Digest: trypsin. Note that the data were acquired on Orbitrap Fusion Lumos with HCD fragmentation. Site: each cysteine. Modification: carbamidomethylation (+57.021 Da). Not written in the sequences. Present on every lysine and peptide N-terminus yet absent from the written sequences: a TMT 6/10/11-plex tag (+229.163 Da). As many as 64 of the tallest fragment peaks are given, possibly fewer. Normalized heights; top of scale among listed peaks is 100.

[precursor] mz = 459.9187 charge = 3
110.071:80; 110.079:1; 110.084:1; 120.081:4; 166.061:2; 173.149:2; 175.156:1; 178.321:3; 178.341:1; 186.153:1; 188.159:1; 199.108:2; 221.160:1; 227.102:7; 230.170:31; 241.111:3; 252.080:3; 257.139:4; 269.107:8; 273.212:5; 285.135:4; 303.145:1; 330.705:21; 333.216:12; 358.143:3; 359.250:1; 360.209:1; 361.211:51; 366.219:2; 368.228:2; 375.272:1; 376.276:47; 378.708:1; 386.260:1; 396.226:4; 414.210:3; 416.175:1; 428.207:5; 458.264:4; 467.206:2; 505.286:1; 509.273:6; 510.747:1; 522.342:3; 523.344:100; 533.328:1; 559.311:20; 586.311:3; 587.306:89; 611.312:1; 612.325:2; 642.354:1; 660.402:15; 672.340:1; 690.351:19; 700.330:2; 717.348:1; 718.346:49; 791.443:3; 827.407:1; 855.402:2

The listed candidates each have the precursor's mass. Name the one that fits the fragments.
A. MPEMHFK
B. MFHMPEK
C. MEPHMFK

A fits best.

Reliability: 0.99
Assigned peaks:
- 376.276: y1+
- 523.344: y2+
- 660.402: y3+
- 330.705: y3++
- 791.443: y4+
- 396.226: y4++
- 509.273: y6++
- 361.211: b1+
- 458.264: b2+
- 587.306: b3+
- 718.346: b4+
- 855.402: b5+
- 428.207: b5++
- 359.250: y1-NH3+
- 700.330: b4-H2O+
- 333.216: a1+
- 559.311: a3+
- 690.351: a4+
- 827.407: a5+
- 199.108: int. PE-CO
- 227.102: int. PE
- 241.111: int. MH-CO
- 257.139: int. HF-CO
- 269.107: int. MH
- 285.135: int. HF
- 358.143: int. PEM
- 416.175: int. MHF
- 110.071: immonium H
- 120.081: immonium F
- 230.170: cleaved tag